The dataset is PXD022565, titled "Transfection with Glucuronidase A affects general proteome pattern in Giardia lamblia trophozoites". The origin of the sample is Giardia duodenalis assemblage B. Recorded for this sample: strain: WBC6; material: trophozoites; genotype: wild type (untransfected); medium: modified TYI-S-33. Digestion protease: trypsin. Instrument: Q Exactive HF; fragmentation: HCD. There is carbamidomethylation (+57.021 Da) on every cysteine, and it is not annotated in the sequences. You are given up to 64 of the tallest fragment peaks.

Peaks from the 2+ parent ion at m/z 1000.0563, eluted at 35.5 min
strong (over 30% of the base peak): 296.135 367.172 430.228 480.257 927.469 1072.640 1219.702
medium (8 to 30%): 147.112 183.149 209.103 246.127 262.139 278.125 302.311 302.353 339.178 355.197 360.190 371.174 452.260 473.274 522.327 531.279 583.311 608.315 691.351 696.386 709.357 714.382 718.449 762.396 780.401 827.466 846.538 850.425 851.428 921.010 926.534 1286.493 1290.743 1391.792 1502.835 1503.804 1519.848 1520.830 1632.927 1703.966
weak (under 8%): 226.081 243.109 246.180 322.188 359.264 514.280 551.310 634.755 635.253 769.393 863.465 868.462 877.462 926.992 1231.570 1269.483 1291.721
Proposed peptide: SAHAIQTAFPEKPVYLVK
Match confidence: 0.99
PTMs: none
Molecular formula: C94H147N23O25
Bonds covered: 14 of 17
Observed mass: 1998.098 Da
Order not fixed by the main ion series: S1-A2, P10-E11, P13-V14
What each peak is: 147.112 y1, 209.103 internal AH, 246.180 y2, 278.125 b3-H2O, 296.135 b3, 322.188 internal HAI, 339.178 a4, 355.197 internal PEK, 359.264 y3, 360.190 internal PVY, 367.172 b4, 452.260 a5, 473.274 internal PVYL, 480.257 b5, 522.327 y4, 608.315 b6, 691.351 b7-H2O, 709.357 b7, 714.382 internal PEKPVY, 718.449 y6, 762.396 b8-H2O, 780.401 b8, 846.538 y7, 868.462 b16-H2O^2+, 877.462 b16^2+, 921.010 y16^2+, 926.992 b17^2+, 927.469 b9, 1072.640 y9, 1219.702 y10, 1290.743 y11, 1391.792 y12, 1502.835 y13-NH3, 1519.848 y13, 1632.927 y14, 1703.966 y15